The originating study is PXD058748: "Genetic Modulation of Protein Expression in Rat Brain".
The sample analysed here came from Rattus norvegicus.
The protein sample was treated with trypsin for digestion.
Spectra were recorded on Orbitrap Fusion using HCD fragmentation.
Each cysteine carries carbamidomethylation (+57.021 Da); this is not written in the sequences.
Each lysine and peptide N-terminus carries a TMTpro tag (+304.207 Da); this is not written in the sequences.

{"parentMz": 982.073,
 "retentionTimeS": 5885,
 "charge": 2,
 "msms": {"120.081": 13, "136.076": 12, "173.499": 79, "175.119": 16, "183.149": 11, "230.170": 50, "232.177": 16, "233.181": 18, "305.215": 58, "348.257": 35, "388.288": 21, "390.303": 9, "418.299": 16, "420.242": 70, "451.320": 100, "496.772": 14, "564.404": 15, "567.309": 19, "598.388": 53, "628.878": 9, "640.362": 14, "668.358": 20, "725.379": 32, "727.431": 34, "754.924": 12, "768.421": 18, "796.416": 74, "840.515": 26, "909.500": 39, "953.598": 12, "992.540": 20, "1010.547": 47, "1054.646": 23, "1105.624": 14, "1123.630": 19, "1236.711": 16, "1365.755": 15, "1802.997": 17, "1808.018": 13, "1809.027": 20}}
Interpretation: DFTGAITLLEFK
How sure: confident
Next best: none
Mods: only the fixed ones | Chemical formula: C80[13C]14H149N15[15N]4O25 | Monoisotopic mass: 1962.1323 Da | Explained intensity: 66% | Observed mass: 1962.131 Da
Ions assigned: [(120.081, "immonium F"), (305.215, "whole tag"), (420.242, "b1"), (451.320, "y1"), (567.309, "b2"), (598.388, "y2"), (640.362, "a3"), (668.358, "b3"), (725.379, "b4"), (727.431, "y3"), (768.421, "a5"), (796.416, "b5"), (840.515, "y4"), (909.500, "b6"), (953.598, "y5"), (992.540, "b7-H2O"), (1010.547, "b7"), (1054.646, "y6"), (1105.624, "b8-H2O"), (1123.630, "b8"), (1236.711, "b9"), (1365.755, "b10")]